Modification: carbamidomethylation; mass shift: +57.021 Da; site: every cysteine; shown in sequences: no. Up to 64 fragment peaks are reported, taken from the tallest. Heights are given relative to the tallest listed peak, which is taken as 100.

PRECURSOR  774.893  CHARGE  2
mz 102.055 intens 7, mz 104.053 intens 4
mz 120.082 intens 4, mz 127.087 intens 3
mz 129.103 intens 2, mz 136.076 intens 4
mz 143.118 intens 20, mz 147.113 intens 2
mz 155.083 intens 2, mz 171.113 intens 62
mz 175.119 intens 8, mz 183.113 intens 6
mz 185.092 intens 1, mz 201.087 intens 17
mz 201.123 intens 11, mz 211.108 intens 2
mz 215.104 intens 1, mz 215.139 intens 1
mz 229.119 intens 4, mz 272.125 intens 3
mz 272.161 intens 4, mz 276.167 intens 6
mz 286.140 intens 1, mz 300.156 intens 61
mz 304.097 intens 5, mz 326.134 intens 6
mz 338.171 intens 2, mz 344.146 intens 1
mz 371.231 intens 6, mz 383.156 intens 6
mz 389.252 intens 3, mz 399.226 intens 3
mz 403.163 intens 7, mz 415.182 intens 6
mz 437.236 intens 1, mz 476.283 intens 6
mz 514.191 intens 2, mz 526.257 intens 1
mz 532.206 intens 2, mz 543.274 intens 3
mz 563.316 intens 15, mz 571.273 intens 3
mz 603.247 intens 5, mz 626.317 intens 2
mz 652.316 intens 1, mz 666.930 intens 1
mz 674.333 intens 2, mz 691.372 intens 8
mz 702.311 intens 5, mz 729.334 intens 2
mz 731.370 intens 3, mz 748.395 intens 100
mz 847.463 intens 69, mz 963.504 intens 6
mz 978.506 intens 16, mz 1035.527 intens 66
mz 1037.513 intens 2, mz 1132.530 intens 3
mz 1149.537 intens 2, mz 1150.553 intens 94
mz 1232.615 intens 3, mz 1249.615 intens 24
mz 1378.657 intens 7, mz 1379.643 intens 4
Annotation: 175.119 -> y1, 276.167 -> y2, 389.252 -> y3, 476.283 -> y4, 563.316 -> y5, 691.372 -> y6, 748.395 -> y7, 847.463 -> y8, 978.506 -> y9, 1035.527 -> y10, 1150.553 -> y11, 1249.615 -> y12, 1378.657 -> y13, 171.113 -> b2, 300.156 -> b3, 399.226 -> b4, 571.273 -> b6, 702.311 -> b7, 731.370 -> y7-17, 143.118 -> a2, 272.161 -> a3, 371.231 -> a4, 543.274 -> a6, 183.113 -> int(SL-18), 201.087 -> int(AE), 201.123 -> int(SL), 211.108 -> int(EV-18), 215.104 -> int(VD), 215.139 -> int(LT), 229.119 -> int(EV), 272.125 -> int(VDG), 304.097 -> int(DGM), 326.134 -> int(EVD-18), 344.146 -> int(EVD), 403.163 -> int(VDGM), 415.182 -> int(AEVD), 102.055 -> imm E, 104.053 -> imm M
Plausible peptides:
#1 VAEVDGMVGQSSLTR [90%]
Mods: none
Share of listed intensity explained: 91%
Backbone bonds with an ion: 13 of 14
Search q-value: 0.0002
From protein: Phosphoinositide-binding protein, putative (Tb09.211.4240, Q38D86)
Residues: 237-251
Protein's organism: Trypanosoma brucei
Neutral mass: 1547.771 Da

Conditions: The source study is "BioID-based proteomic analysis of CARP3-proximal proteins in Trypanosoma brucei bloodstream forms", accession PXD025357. Sample origin: Trypanosoma brucei. Digestion protease: trypsin. Acquisition instrument: Q Exactive. Fragment peaks have been charge-reduced to 1+ wherever their charge could be determined.